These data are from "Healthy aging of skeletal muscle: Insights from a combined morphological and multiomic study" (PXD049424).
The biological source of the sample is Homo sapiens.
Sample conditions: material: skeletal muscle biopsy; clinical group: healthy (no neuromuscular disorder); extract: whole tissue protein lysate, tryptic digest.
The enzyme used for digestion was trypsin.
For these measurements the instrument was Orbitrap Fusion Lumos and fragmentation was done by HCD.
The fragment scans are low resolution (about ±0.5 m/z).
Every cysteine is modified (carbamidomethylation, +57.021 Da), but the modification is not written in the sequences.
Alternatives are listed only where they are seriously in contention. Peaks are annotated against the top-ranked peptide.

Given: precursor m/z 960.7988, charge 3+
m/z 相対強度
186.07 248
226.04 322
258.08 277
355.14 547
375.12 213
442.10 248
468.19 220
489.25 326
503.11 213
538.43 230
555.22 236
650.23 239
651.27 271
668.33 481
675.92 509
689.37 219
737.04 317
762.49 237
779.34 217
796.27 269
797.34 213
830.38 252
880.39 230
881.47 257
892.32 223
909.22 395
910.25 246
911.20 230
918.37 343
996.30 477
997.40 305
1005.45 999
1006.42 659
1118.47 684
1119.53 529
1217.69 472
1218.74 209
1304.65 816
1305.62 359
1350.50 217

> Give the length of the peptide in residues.
Peptide length = 25 residues.

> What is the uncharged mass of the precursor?
2879.375 Da, which is the difference m/z − 1.00728 multiplied by 3.

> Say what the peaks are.
y2-H2O (258.08) | y3 (375.12) | y4 (489.25) | b4-H2O or y9++ (503.11) | b5-H2O (650.23) | b5 (668.33) | b11++ (675.92) | y6 (689.37) | b6-NH3 (779.34) | b6 (796.27) | y15++ (830.38) | b7-NH3 (892.32) | b7 (909.22) | b7 isotope (910.25) | y8 (918.37) | b8 (996.30) | b8 isotope (997.40) | y9 (1005.45) | y9 isotope (1006.42) | y10 (1118.47) | y10 isotope (1119.53) | y11 (1217.69) | y11 isotope (1218.74) | y12 (1304.65) | y12 isotope (1305.62) | b11 (1350.50)

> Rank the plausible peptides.
EEDFM(+15.99)QLSPQELISVISNDSLNVEK
Estimated confidence: secure

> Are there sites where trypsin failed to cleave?
No missed sites.

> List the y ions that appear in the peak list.
y3, y4, y6, y8, y9, y10, y11, y12 and y15.